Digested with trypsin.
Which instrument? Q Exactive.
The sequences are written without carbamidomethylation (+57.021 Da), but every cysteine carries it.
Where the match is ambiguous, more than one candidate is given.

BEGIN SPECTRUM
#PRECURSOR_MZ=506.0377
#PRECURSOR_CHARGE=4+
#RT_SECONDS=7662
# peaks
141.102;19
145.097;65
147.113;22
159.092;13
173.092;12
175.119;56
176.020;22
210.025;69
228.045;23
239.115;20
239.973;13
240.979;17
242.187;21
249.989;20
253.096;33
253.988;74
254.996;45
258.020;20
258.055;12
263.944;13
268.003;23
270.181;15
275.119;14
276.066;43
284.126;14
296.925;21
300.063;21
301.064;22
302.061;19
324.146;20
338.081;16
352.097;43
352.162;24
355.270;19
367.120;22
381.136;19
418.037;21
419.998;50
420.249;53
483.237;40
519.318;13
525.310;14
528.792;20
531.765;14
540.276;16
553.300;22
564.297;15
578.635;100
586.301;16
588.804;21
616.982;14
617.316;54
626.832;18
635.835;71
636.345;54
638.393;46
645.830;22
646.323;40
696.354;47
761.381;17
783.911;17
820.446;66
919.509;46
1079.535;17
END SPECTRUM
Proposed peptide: LKLPDALVDHVEATVSSVK (99%)
Mass error: +0.6 ppm
Share of listed intensity explained: 24%
Bond coverage: 11 of 18
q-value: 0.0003
Explained peaks: {"147.113": "y1", "420.249": "y4", "519.318": "y5", "820.446": "y8", "919.509": "y9", "528.792": "y10 2+", "586.301": "y11 2+", "635.835": "y12 2+", "242.187": "b2", "355.270": "b3", "638.393": "b6", "626.832": "y12-H2O 2+", "284.126": "internal PDA", "352.162": "internal VDH"}